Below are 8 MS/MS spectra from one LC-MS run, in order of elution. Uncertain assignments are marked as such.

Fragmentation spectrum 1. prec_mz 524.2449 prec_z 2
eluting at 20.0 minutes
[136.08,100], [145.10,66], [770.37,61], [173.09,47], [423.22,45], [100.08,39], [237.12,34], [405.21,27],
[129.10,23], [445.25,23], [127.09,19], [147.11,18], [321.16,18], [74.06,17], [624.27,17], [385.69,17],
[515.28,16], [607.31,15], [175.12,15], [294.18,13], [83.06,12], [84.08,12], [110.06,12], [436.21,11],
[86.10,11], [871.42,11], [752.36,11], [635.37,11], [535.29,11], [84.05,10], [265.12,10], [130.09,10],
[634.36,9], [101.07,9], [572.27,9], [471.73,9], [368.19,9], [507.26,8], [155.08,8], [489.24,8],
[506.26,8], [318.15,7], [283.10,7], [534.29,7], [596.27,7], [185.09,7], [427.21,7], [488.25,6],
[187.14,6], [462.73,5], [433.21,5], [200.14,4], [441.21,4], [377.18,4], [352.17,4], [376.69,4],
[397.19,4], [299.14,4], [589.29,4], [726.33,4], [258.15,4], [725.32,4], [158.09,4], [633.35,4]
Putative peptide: no peptide assigned

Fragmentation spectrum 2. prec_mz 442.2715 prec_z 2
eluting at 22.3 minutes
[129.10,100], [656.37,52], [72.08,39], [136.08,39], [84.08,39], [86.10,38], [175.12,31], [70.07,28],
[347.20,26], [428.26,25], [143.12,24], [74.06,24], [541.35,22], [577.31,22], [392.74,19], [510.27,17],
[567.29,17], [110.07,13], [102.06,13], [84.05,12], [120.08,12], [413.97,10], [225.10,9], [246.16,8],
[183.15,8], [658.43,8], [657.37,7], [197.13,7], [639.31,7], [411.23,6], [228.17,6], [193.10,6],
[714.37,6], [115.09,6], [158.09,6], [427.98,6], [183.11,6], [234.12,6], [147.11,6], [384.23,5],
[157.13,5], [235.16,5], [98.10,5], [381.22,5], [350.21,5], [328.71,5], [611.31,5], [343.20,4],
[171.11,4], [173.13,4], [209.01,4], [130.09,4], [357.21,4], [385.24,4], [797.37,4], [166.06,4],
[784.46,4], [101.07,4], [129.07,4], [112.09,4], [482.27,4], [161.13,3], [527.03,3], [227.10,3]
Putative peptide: VKDLPGVR - 0.80; alternatively something unlisted - 0.20
Interpreted peaks:
ion	m/z
y1	175.12
y4	428.26
y5	541.35
y6	656.37
y7	784.46
y7²⁺	392.74
b2	228.17
b3	343.20
y1-NH3	158.09
y4-NH3	411.23
y7-NH3²⁺	384.23
immonium P	70.07
immonium V	72.08
immonium K-NH3	84.08
immonium L/I	86.10
immonium R-NH3	112.09

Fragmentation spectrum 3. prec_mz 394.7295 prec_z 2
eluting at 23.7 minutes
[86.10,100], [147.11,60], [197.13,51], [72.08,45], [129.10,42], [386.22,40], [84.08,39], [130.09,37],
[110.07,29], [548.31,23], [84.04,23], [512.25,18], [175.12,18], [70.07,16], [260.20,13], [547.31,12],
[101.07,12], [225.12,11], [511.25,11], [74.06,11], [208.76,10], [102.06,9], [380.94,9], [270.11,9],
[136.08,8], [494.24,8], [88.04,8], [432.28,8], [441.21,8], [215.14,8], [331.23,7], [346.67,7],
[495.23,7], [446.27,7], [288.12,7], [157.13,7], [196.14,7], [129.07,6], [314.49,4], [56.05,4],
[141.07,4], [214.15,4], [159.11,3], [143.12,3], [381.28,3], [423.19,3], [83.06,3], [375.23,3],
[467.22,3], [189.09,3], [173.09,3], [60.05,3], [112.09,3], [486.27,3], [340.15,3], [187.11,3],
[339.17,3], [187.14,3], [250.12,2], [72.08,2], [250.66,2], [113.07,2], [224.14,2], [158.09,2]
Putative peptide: no reliable match

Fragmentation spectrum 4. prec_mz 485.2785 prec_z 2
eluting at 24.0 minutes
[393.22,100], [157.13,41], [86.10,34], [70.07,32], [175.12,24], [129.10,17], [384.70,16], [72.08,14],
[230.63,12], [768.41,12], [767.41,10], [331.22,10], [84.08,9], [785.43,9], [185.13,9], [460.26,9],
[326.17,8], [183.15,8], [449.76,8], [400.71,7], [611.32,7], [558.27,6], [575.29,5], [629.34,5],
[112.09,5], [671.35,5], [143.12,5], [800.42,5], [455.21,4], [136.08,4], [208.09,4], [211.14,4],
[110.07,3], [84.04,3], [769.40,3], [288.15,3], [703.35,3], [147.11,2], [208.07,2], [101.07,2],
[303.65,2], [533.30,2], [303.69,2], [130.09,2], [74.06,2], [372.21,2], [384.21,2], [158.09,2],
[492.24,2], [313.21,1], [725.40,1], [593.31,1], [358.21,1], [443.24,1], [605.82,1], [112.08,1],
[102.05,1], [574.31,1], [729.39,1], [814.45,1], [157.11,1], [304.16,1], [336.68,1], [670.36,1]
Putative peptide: ALPLDERR - 0.90
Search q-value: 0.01
Interpreted peaks:
ion	m/z
y1	175.12
y2	331.22
y3	460.26
y4	575.29
y4²⁺	288.15
y6	785.43
y6²⁺	393.22
y7²⁺	449.76
b2	185.13
y1-NH3	158.09
y2-H2O	313.21
y3-NH3	443.24
y5-NH3	671.35
y6-H2O	767.41
y6-H2O²⁺	384.21
y6-NH3²⁺	384.70
a2	157.13
int(LP-CO)	183.15
int(LP)	211.14
int(PLD)	326.17
int(PLDE)	455.21
immonium P	70.07
immonium E-H2O	84.04
immonium L/I	86.10
immonium E	102.05
immonium R-NH3	112.09

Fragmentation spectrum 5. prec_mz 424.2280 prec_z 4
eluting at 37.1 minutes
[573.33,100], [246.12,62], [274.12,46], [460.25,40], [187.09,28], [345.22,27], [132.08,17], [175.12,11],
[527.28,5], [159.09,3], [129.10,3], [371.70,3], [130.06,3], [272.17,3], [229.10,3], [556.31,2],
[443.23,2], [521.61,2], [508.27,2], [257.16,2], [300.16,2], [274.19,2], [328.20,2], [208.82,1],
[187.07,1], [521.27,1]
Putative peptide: no reliable match

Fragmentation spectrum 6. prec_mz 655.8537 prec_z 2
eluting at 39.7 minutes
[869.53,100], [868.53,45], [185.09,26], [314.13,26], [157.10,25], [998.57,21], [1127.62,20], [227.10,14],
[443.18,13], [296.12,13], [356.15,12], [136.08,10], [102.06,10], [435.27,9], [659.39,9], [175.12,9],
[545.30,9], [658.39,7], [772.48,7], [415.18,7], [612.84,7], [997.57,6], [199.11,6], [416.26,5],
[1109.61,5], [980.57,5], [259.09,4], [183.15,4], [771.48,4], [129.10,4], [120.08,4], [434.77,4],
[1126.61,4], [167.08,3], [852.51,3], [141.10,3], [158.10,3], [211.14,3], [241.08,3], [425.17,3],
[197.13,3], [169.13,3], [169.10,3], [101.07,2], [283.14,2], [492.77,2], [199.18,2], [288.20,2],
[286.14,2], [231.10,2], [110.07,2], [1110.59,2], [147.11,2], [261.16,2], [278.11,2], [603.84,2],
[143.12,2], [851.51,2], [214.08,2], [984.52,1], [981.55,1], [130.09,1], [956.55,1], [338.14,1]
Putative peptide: unidentified

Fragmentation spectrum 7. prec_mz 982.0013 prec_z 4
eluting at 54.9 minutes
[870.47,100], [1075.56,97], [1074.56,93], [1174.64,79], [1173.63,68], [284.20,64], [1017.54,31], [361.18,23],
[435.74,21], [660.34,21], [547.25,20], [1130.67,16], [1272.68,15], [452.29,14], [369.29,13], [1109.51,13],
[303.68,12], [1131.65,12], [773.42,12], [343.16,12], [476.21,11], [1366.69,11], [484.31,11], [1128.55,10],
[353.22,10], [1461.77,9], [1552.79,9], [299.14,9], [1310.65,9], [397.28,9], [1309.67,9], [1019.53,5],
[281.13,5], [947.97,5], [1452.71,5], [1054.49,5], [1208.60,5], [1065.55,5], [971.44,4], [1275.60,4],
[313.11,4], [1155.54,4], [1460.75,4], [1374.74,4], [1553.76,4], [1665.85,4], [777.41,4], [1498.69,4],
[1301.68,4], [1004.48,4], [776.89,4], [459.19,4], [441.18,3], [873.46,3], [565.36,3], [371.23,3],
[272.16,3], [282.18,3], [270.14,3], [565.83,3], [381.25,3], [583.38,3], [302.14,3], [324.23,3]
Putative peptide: no peptide assigned

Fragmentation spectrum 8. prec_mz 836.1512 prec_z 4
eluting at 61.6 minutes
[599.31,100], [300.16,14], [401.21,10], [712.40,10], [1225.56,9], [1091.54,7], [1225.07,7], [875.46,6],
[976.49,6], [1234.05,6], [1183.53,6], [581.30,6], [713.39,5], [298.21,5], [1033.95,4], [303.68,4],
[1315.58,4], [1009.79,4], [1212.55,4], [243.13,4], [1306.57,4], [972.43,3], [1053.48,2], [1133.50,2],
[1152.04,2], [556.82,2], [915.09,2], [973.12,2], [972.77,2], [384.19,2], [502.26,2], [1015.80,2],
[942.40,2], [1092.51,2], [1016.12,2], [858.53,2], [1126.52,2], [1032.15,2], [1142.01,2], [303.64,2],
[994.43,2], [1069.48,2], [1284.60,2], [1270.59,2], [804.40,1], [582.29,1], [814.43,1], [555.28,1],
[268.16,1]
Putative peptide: no peptide assigned

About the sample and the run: The sample was sourced from Burkholderia sp. H5.7(2011). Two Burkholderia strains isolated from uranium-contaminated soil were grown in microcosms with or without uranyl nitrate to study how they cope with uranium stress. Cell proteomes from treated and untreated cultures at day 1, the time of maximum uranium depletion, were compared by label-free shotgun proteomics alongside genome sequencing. Digestion enzyme: trypsin. Instrument used: Q Exactive.